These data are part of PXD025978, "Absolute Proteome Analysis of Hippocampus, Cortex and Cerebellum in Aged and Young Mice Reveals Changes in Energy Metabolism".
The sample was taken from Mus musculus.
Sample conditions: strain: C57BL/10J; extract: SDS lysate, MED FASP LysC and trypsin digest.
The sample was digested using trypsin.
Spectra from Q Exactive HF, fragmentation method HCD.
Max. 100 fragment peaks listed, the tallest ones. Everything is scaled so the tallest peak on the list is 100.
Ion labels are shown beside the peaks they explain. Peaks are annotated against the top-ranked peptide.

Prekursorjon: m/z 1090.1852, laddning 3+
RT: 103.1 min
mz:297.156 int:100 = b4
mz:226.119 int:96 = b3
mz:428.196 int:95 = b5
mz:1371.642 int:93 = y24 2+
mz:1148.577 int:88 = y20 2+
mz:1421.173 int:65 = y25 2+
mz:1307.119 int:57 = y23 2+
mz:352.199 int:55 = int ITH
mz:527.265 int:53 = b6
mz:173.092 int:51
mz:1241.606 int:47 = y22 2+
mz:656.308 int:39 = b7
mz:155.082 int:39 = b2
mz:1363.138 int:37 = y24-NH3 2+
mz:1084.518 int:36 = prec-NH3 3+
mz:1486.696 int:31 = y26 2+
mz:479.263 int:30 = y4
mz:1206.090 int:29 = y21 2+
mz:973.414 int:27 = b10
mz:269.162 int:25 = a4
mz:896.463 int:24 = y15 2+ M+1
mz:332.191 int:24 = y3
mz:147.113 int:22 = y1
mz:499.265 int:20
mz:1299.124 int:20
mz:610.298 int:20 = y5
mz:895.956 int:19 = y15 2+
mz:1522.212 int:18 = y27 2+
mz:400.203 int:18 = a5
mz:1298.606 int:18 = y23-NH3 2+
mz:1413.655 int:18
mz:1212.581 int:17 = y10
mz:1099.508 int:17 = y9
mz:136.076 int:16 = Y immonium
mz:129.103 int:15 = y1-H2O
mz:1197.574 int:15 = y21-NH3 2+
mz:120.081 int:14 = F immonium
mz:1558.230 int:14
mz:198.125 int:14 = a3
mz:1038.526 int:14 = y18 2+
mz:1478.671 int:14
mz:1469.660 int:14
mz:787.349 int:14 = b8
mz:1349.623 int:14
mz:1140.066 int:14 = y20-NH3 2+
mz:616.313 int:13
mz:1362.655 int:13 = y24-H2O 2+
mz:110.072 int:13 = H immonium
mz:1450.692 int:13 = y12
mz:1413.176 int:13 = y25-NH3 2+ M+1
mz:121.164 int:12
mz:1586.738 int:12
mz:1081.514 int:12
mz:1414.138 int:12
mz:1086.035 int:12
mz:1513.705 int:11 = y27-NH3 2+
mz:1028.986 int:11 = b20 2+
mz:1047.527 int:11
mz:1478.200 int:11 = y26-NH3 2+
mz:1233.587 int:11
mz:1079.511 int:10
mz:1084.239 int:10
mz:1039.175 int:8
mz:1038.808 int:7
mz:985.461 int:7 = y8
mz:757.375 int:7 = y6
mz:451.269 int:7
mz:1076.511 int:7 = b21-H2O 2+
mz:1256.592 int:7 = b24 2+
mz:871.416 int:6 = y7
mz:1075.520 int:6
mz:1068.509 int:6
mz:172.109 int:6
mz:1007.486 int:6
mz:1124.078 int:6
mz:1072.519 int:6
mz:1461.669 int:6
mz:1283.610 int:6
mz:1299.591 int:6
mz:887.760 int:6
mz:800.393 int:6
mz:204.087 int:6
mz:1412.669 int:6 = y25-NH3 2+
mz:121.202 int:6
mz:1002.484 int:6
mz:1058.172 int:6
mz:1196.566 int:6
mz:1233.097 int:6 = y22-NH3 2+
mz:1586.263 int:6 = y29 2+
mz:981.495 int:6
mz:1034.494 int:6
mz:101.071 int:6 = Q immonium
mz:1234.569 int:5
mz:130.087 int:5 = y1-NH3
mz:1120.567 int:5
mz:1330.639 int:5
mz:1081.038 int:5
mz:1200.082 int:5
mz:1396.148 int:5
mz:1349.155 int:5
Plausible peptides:
  PGAAMVEMADGYAVDRAITHLNNNFMFGQK: high, 99%
Modifications: none | Elemental formula: C142H218N40O43S3 | Mass error: +2.3 ppm | Cleavages seen: 22 of 29 | From protein: Heterogeneous nuclear ribonucleoprotein L (Hnrnpl, Q8R081) | Location: 416-445 | Organism: Mus musculus | Measured neutral mass: 3267.534 Da